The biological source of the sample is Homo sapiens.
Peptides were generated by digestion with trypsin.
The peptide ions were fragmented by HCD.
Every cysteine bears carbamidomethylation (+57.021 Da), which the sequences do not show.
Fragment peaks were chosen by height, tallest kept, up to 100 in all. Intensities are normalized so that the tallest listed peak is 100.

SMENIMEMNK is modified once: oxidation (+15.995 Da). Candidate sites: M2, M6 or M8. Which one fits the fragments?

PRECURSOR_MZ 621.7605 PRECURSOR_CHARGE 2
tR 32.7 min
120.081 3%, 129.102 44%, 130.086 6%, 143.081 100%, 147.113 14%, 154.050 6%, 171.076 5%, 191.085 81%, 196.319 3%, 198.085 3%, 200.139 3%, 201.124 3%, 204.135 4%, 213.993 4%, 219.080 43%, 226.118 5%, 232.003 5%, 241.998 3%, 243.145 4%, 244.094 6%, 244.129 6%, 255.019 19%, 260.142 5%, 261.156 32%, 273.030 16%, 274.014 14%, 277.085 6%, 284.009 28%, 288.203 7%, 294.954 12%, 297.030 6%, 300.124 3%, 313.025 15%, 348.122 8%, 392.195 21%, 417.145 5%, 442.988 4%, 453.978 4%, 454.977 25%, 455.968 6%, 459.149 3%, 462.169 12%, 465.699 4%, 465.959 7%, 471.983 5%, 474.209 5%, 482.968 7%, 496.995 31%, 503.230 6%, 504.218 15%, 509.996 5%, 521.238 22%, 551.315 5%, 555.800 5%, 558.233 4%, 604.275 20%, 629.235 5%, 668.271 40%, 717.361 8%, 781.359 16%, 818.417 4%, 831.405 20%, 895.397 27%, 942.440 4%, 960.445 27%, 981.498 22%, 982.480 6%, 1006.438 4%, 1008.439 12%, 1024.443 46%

It sits on M6: SMENIM(+15.99)EMNK. y3 at 392.195 and y4 at 521.238 will fit M6 but will not fit M8. Agreement with b2 at 219.080, y5 at 668.271 and y8 at 1024.443 is found for M6 but not for M2.

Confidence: 99%
Interpreted peaks: 129.10 y1-H2O; 130.09 y1-NH3; 147.11 y1; 191.09 a2; 219.08 b2; 243.15 y2-H2O; 244.09 int. EN; 244.13 y2-NH3; 261.16 y2; 277.09 int. M(+15.99)E; 348.12 b3; 392.20 y3; 462.17 b4; 503.23 y4-H2O; 521.24 y4; 604.28 y5-CH4SO; 668.27 y5; 717.36 y6-CH4SO; 781.36 y6; 831.41 y7-CH4SO; 895.40 y7; 960.45 y8-CH4SO; 1006.44 y8-H2O; 1024.44 y8